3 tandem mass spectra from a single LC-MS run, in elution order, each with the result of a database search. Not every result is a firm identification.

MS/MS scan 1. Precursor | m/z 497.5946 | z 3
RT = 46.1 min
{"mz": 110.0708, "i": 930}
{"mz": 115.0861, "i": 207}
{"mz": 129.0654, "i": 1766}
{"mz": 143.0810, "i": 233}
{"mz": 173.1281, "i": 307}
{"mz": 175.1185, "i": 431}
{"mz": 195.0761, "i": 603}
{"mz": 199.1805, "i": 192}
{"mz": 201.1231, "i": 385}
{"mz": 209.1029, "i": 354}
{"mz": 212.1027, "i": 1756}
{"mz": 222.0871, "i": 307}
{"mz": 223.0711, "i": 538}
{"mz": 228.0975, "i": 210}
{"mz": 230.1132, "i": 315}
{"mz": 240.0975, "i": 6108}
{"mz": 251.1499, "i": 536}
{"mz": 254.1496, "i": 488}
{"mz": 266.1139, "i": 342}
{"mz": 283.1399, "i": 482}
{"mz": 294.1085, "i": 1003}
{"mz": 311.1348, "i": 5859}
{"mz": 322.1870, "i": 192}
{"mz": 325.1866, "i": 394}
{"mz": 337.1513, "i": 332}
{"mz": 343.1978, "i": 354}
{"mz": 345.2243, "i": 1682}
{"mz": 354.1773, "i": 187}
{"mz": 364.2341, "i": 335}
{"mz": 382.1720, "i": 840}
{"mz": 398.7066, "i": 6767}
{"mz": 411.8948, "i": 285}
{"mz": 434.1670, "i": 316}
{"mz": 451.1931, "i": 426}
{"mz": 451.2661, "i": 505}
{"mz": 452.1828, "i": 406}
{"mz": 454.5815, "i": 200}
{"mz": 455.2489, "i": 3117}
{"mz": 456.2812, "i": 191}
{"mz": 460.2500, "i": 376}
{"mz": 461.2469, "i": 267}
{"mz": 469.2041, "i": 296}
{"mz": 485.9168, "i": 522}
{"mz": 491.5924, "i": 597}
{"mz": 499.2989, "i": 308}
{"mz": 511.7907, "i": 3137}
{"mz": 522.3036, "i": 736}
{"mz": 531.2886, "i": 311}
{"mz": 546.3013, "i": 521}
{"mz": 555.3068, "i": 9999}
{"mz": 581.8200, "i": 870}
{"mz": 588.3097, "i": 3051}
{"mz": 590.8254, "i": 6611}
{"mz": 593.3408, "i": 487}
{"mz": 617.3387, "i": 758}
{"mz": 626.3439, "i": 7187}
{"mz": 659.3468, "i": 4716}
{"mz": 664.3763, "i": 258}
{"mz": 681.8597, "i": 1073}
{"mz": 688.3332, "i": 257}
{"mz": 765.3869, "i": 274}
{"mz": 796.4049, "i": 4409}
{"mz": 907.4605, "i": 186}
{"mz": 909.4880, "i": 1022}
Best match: [-18.0106]-EQAASLIHAGADGLR
Confidence: 75%
Other candidates: n/a
Matched peaks:
{"mz": 110.0708, "i": 930} <H immonium>
{"mz": 115.0861, "i": 207} <internal AA-CO>
{"mz": 129.0654, "i": 1766} <internal AG>
{"mz": 143.0810, "i": 233} <internal AA>
{"mz": 173.1281, "i": 307} <internal SL-CO>
{"mz": 175.1185, "i": 431} <y1>
{"mz": 195.0761, "i": 603} <unassigned>
{"mz": 199.1805, "i": 192} <unassigned>
{"mz": 201.1231, "i": 385} <internal SL>
{"mz": 209.1029, "i": 354} <internal HA>
{"mz": 212.1027, "i": 1756} <a2>
{"mz": 222.0871, "i": 307} <b2-H2O>
{"mz": 223.0711, "i": 538} <b2-NH3>
{"mz": 228.0975, "i": 210} <unassigned>
{"mz": 230.1132, "i": 315} <internal AAS>
{"mz": 240.0975, "i": 6108} <b2>
{"mz": 251.1499, "i": 536} <internal IH>
{"mz": 254.1496, "i": 488} <unassigned>
{"mz": 266.1139, "i": 342} <unassigned>
{"mz": 283.1399, "i": 482} <a3>
{"mz": 294.1085, "i": 1003} <b3-NH3>
{"mz": 311.1348, "i": 5859} <b3>
{"mz": 322.1870, "i": 192} <internal IHA>
{"mz": 325.1866, "i": 394} <unassigned>
{"mz": 337.1513, "i": 332} <unassigned>
{"mz": 343.1978, "i": 354} <internal AASL>
{"mz": 345.2243, "i": 1682} <y3>
{"mz": 354.1773, "i": 187} <a4>
{"mz": 364.2341, "i": 335} <internal LIH>
{"mz": 382.1720, "i": 840} <b4>
{"mz": 398.7066, "i": 6767} <y8^2+>
{"mz": 411.8948, "i": 285} <unassigned>
{"mz": 434.1670, "i": 316} <unassigned>
{"mz": 451.1931, "i": 426} <b5-H2O>
{"mz": 451.2661, "i": 505} <internal SLIH>
{"mz": 452.1828, "i": 406} <unassigned>
{"mz": 454.5815, "i": 200} <unassigned>
{"mz": 455.2489, "i": 3117} <y9^2+>
{"mz": 456.2812, "i": 191} <unassigned>
{"mz": 460.2500, "i": 376} <y4>
{"mz": 461.2469, "i": 267} <unassigned>
{"mz": 469.2041, "i": 296} <b5>
{"mz": 485.9168, "i": 522} <unassigned>
{"mz": 491.5924, "i": 597} <p-H2O^3+>
{"mz": 499.2989, "i": 308} <unassigned>
{"mz": 511.7907, "i": 3137} <y10^2+>
{"mz": 522.3036, "i": 736} <unassigned>
{"mz": 531.2886, "i": 311} <y5>
{"mz": 546.3013, "i": 521} <y11-H2O^2+>
{"mz": 555.3068, "i": 9999} <y11^2+>
{"mz": 581.8200, "i": 870} <y12-H2O^2+>
{"mz": 588.3097, "i": 3051} <y6>
{"mz": 590.8254, "i": 6611} <y12^2+>
{"mz": 593.3408, "i": 487} <unassigned>
{"mz": 617.3387, "i": 758} <y13-H2O^2+>
{"mz": 626.3439, "i": 7187} <y13^2+>
{"mz": 659.3468, "i": 4716} <y7>
{"mz": 664.3763, "i": 258} <unassigned>
{"mz": 681.8597, "i": 1073} <y14-NH3^2+>
{"mz": 688.3332, "i": 257} <unassigned>
{"mz": 765.3869, "i": 274} <unassigned>
{"mz": 796.4049, "i": 4409} <y8>
{"mz": 907.4605, "i": 186} <unassigned>
{"mz": 909.4880, "i": 1022} <y9>

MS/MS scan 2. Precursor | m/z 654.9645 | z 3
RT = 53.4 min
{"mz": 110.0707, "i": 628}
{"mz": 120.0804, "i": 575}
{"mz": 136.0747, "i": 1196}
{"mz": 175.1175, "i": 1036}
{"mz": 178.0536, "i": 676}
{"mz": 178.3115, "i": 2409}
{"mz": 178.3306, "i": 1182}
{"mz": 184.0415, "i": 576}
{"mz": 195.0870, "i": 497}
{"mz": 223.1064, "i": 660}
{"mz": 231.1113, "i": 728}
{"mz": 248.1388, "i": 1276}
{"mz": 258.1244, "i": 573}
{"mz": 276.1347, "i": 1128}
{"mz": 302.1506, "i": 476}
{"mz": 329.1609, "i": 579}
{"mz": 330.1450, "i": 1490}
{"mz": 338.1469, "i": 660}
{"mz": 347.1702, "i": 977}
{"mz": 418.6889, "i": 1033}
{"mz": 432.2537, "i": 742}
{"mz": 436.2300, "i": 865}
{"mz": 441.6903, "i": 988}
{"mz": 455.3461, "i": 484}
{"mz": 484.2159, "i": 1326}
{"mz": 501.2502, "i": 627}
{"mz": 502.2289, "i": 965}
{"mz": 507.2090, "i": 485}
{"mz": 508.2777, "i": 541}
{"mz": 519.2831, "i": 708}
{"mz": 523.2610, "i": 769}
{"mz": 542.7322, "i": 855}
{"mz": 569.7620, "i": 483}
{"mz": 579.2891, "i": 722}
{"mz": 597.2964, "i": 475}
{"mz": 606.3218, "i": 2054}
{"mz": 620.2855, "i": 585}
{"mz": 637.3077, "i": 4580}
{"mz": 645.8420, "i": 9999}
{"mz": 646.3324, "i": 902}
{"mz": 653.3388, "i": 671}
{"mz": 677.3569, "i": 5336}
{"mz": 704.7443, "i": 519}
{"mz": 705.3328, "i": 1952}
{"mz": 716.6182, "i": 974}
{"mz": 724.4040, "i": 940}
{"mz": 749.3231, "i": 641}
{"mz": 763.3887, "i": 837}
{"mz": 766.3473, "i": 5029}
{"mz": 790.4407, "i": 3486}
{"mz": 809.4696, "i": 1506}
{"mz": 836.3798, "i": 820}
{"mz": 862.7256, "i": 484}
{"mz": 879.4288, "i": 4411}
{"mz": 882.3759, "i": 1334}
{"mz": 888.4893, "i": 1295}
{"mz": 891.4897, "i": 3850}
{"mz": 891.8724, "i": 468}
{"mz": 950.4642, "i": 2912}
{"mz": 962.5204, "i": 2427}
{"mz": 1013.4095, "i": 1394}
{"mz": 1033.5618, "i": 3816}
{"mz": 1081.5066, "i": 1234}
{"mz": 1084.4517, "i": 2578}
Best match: AHEIQGC[+125.0477]M[+15.9949]ALENSFNR isolated at M+2
Confidence: 90%
Other candidates: n/a
Matched peaks:
{"mz": 110.0707, "i": 628} <H immonium>
{"mz": 120.0804, "i": 575} <F immonium>
{"mz": 136.0747, "i": 1196} <unassigned>
{"mz": 175.1175, "i": 1036} <y1>
{"mz": 178.0536, "i": 676} <unassigned>
{"mz": 178.3115, "i": 2409} <unassigned>
{"mz": 178.3306, "i": 1182} <unassigned>
{"mz": 184.0415, "i": 576} <unassigned>
{"mz": 195.0870, "i": 497} <unassigned>
{"mz": 223.1064, "i": 660} <unassigned>
{"mz": 231.1113, "i": 728} <unassigned>
{"mz": 248.1388, "i": 1276} <unassigned>
{"mz": 258.1244, "i": 573} <unassigned>
{"mz": 276.1347, "i": 1128} <unassigned>
{"mz": 302.1506, "i": 476} <unassigned>
{"mz": 329.1609, "i": 579} <unassigned>
{"mz": 330.1450, "i": 1490} <unassigned>
{"mz": 338.1469, "i": 660} <b3>
{"mz": 347.1702, "i": 977} <unassigned>
{"mz": 418.6889, "i": 1033} <unassigned>
{"mz": 432.2537, "i": 742} <unassigned>
{"mz": 436.2300, "i": 865} <y3>
{"mz": 441.6903, "i": 988} <unassigned>
{"mz": 455.3461, "i": 484} <unassigned>
{"mz": 484.2159, "i": 1326} <unassigned>
{"mz": 501.2502, "i": 627} <unassigned>
{"mz": 502.2289, "i": 965} <unassigned>
{"mz": 507.2090, "i": 485} <unassigned>
{"mz": 508.2777, "i": 541} <unassigned>
{"mz": 519.2831, "i": 708} <unassigned>
{"mz": 523.2610, "i": 769} <y4>
{"mz": 542.7322, "i": 855} <unassigned>
{"mz": 569.7620, "i": 483} <unassigned>
{"mz": 579.2891, "i": 722} <b5>
{"mz": 597.2964, "i": 475} <unassigned>
{"mz": 606.3218, "i": 2054} <unassigned>
{"mz": 620.2855, "i": 585} <y5-NH3>
{"mz": 637.3077, "i": 4580} <y5>
{"mz": 645.8420, "i": 9999} <unassigned>
{"mz": 646.3324, "i": 902} <unassigned>
{"mz": 653.3388, "i": 671} <unassigned>
{"mz": 677.3569, "i": 5336} <unassigned>
{"mz": 704.7443, "i": 519} <unassigned>
{"mz": 705.3328, "i": 1952} <unassigned>
{"mz": 716.6182, "i": 974} <unassigned>
{"mz": 724.4040, "i": 940} <unassigned>
{"mz": 749.3231, "i": 641} <y6-NH3>
{"mz": 763.3887, "i": 837} <unassigned>
{"mz": 766.3473, "i": 5029} <y6>
{"mz": 790.4407, "i": 3486} <unassigned>
{"mz": 809.4696, "i": 1506} <unassigned>
{"mz": 836.3798, "i": 820} <unassigned>
{"mz": 862.7256, "i": 484} <unassigned>
{"mz": 879.4288, "i": 4411} <y7>
{"mz": 882.3759, "i": 1334} <unassigned>
{"mz": 888.4893, "i": 1295} <unassigned>
{"mz": 891.4897, "i": 3850} <unassigned>
{"mz": 891.8724, "i": 468} <unassigned>
{"mz": 950.4642, "i": 2912} <y8>
{"mz": 962.5204, "i": 2427} <unassigned>
{"mz": 1013.4095, "i": 1394} <unassigned>
{"mz": 1033.5618, "i": 3816} <unassigned>
{"mz": 1081.5066, "i": 1234} <unassigned>
{"mz": 1084.4517, "i": 2578} <unassigned>

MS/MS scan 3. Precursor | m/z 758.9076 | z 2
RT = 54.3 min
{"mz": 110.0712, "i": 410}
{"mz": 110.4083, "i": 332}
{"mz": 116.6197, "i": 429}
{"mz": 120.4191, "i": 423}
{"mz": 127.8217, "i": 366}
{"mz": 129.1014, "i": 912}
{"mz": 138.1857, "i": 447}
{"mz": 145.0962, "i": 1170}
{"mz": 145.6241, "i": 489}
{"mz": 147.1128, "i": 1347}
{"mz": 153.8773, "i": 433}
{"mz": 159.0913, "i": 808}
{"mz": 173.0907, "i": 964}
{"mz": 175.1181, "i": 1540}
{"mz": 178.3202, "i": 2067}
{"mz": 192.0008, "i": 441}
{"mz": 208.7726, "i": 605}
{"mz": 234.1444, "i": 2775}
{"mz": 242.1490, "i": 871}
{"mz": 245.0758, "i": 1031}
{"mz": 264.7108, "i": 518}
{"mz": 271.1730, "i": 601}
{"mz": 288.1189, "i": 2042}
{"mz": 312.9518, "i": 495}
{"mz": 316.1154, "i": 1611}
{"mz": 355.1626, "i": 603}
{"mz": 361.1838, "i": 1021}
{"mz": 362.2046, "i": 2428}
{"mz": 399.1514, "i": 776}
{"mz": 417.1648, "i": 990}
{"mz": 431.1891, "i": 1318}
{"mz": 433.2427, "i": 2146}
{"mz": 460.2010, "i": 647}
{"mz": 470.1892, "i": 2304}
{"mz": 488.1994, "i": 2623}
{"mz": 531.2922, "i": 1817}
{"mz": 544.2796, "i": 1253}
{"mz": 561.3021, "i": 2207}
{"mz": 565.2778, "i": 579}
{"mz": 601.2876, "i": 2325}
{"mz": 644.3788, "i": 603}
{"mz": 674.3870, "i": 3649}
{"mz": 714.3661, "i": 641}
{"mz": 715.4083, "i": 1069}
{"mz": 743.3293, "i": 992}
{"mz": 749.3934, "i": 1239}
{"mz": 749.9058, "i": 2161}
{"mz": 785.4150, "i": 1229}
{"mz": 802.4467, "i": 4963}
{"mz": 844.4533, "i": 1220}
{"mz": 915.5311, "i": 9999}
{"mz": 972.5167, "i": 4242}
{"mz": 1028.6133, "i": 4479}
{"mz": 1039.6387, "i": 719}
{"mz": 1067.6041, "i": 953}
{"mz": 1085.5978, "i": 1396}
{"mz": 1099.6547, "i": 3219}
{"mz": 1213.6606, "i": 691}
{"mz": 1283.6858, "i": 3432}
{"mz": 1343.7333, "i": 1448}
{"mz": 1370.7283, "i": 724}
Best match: TADEAILQLQASQK isolated at M+1
Confidence: 99%
Other candidates: n/a
Matched peaks:
{"mz": 110.0712, "i": 410} <unassigned>
{"mz": 110.4083, "i": 332} <unassigned>
{"mz": 116.6197, "i": 429} <unassigned>
{"mz": 120.4191, "i": 423} <unassigned>
{"mz": 127.8217, "i": 366} <unassigned>
{"mz": 129.1014, "i": 912} <y1-H2O>
{"mz": 138.1857, "i": 447} <unassigned>
{"mz": 145.0962, "i": 1170} <a2>
{"mz": 145.6241, "i": 489} <unassigned>
{"mz": 147.1128, "i": 1347} <y1>
{"mz": 153.8773, "i": 433} <unassigned>
{"mz": 159.0913, "i": 808} <unassigned>
{"mz": 173.0907, "i": 964} <b2>
{"mz": 175.1181, "i": 1540} <unassigned>
{"mz": 178.3202, "i": 2067} <unassigned>
{"mz": 192.0008, "i": 441} <unassigned>
{"mz": 208.7726, "i": 605} <unassigned>
{"mz": 234.1444, "i": 2775} <unassigned>
{"mz": 242.1490, "i": 871} <internal LQ>
{"mz": 245.0758, "i": 1031} <internal DE>
{"mz": 264.7108, "i": 518} <unassigned>
{"mz": 271.1730, "i": 601} <unassigned>
{"mz": 288.1189, "i": 2042} <b3>
{"mz": 312.9518, "i": 495} <unassigned>
{"mz": 316.1154, "i": 1611} <internal ADE>
{"mz": 355.1626, "i": 603} <unassigned>
{"mz": 361.1838, "i": 1021} <unassigned>
{"mz": 362.2046, "i": 2428} <y3>
{"mz": 399.1514, "i": 776} <b4-H2O>
{"mz": 417.1648, "i": 990} <b4>
{"mz": 431.1891, "i": 1318} <unassigned>
{"mz": 433.2427, "i": 2146} <y4>
{"mz": 460.2010, "i": 647} <unassigned>
{"mz": 470.1892, "i": 2304} <b5-H2O>
{"mz": 488.1994, "i": 2623} <b5>
{"mz": 531.2922, "i": 1817} <unassigned>
{"mz": 544.2796, "i": 1253} <y5-NH3>
{"mz": 561.3021, "i": 2207} <y5>
{"mz": 565.2778, "i": 579} <unassigned>
{"mz": 601.2876, "i": 2325} <b6>
{"mz": 644.3788, "i": 603} <unassigned>
{"mz": 674.3870, "i": 3649} <y6>
{"mz": 714.3661, "i": 641} <b7>
{"mz": 715.4083, "i": 1069} <unassigned>
{"mz": 743.3293, "i": 992} <unassigned>
{"mz": 749.3934, "i": 1239} <p-H2O^2+>
{"mz": 749.9058, "i": 2161} <p-NH3^2+>
{"mz": 785.4150, "i": 1229} <y7-NH3>
{"mz": 802.4467, "i": 4963} <y7>
{"mz": 844.4533, "i": 1220} <unassigned>
{"mz": 915.5311, "i": 9999} <y8>
{"mz": 972.5167, "i": 4242} <unassigned>
{"mz": 1028.6133, "i": 4479} <y9>
{"mz": 1039.6387, "i": 719} <unassigned>
{"mz": 1067.6041, "i": 953} <unassigned>
{"mz": 1085.5978, "i": 1396} <unassigned>
{"mz": 1099.6547, "i": 3219} <y10>
{"mz": 1213.6606, "i": 691} <unassigned>
{"mz": 1283.6858, "i": 3432} <unassigned>
{"mz": 1343.7333, "i": 1448} <y12>
{"mz": 1370.7283, "i": 724} <unassigned>

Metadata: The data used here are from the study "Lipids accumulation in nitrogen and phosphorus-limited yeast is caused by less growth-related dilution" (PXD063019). Organisms in this study: Yarrowia lipolytica and Rhodotorula toruloides. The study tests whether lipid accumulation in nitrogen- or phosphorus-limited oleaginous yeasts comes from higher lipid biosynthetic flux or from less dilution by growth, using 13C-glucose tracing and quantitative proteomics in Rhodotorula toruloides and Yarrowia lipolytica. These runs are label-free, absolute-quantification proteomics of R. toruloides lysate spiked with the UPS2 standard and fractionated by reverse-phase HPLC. The sample: strain: IFO0880; material: cells; method: label-free data-dependent acquisition, Orbitrap Fusion Lumos. Digest: trypsin. Fragmentation method: HCD.